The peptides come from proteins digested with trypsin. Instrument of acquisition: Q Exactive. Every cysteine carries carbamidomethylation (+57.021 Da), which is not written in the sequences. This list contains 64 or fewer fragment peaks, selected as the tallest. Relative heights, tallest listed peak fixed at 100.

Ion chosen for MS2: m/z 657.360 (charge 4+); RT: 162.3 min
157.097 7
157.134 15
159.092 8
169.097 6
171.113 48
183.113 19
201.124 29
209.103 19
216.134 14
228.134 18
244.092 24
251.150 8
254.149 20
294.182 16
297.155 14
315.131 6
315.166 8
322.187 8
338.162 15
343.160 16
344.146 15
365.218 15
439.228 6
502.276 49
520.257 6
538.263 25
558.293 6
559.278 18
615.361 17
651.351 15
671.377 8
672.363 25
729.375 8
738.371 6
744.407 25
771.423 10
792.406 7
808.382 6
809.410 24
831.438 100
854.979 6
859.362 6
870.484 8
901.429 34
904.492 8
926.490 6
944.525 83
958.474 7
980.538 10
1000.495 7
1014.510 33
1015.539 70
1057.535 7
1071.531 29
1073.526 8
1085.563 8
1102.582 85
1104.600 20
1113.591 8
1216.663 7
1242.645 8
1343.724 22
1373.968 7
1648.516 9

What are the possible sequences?
AVGDAVSKIDDLVGALSALSELHAFK
How sure: 0.99

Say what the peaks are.
294.182 is y2; 365.218 is y3; 183.113 is y3^2; 502.276 is y4; 615.361 is y5; 744.407 is y6; 831.438 is y7; 944.525 is y8; 1015.539 is y9; 1102.582 is y10; 1343.724 is y13; 672.363 is y13^2; 171.113 is b2; 228.134 is b3; 343.160 is b4; 1071.531 is b11; 1085.563 is y10-NH3; 315.166 is a4; 157.097 is VG internal; 201.124 is LS internal; 209.103 is HA internal; 216.134 is SK internal; 244.092 is GDA internal; 251.150 is LH internal; 322.187 is LHA internal; 344.146 is IDD internal

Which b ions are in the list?
b2, b3, b4 and b11.

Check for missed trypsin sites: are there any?
1, namely after K8.

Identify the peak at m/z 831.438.
m/z 831.438 corresponds to y7, i.e. the last 7 residues (SELHAFK), charge 1+.

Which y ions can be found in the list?
y2, y3, y4, y5, y6, y7, y8, y9, y10 and y13.